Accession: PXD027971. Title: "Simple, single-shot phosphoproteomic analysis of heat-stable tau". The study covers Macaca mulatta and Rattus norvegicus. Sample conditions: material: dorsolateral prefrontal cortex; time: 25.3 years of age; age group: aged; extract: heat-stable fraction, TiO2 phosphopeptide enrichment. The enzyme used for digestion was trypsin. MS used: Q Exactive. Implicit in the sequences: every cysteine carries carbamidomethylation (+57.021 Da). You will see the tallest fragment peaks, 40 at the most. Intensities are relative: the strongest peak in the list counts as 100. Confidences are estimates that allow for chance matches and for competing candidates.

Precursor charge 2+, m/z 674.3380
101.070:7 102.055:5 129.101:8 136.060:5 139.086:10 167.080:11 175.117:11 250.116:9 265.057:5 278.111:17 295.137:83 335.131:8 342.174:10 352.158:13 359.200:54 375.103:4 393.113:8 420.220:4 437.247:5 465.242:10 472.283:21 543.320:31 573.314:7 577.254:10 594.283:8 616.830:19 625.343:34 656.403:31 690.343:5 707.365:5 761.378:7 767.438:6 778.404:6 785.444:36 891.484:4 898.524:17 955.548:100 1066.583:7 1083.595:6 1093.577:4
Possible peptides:
- S[+79.9663]PQGLELALPSR	99%
Modifications: phosphorylation on S1
Formula: C55H95N16O21P
Monoisotopic mass: 1346.6595 Da
Mass error: +1.4 ppm
Cleavages seen: 9 of 11
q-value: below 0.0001
Precursor neutral mass: 1346.661 Da
Order taken from the database: S1-P2, P10-S11
Interpreted peaks: 101.070: imm. Q, 102.055: imm. E, 167.080: b2-H3PO4, 175.117: y1, 265.057: b2, 295.137: b3-H3PO4, 342.174: y3-NH3, 352.158: b4-H3PO4, 359.200: y3, 375.103: b3-H2O, 393.113: b3, 465.242: b5-H3PO4, 472.283: y4, 543.320: y5, 594.283: b6-H3PO4, 625.343: precursor-H3PO4++, 656.403: y6, 707.365: b7-H3PO4, 767.438: y7-H2O, 778.404: b8-H3PO4, 785.444: y7, 891.484: b9-H3PO4, 898.524: y8, 955.548: y9, 1066.583: y10-NH3, 1083.595: y10